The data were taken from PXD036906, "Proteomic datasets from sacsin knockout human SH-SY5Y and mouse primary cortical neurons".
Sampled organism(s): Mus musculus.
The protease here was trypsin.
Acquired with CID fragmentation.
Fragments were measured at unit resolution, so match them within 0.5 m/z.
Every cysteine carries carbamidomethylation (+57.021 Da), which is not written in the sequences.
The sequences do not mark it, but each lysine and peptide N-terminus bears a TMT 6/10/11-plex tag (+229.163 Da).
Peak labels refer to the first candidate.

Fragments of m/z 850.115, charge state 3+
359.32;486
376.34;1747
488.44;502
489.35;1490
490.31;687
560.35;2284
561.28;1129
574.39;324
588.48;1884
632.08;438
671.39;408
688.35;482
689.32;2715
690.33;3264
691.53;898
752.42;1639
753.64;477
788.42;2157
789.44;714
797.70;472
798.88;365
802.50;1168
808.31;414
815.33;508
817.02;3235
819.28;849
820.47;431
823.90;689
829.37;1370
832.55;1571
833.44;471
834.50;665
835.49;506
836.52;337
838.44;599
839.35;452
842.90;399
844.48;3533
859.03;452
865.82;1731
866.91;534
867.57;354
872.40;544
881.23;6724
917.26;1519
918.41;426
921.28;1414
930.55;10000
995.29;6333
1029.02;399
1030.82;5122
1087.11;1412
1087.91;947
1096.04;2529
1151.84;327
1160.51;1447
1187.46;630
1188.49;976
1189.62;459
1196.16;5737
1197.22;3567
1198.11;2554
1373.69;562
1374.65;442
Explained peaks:
- b13²⁺, 881.23
- b15²⁺, 995.29
- b16²⁺, 1030.82
- parent-H2O³⁺, 844.48
- b4, 690.33
- y4, 689.32
- y17²⁺, 1096.04
- y3, 560.35
- y5, 788.42
- b8²⁺, 588.48
- y1, 376.34
- y13²⁺, 865.82
- y2, 489.35
- b17²⁺, 1087.11
- b5, 819.28
- y5 isotope, 789.44
- y10, 1373.69
- b6²⁺, 488.44
- b10²⁺, 688.35
- y10 isotope, 1374.65
- b9²⁺, 632.08
- b5 isotope, 820.47
- y4-H2O, 671.39
Rank 1: EMAEERAESLQQEVEALK (confidence 99%)
Molecular formula: C102[13C]8H184N26[15N]2O38S; Intensity explained: 48%; Bonds covered: 12 of 17; From protein: Dynactin subunit 1 (Dctn1, O08788); Protein positions: 312-329; Species: Mus musculus; Measured neutral mass: 2547.323 Da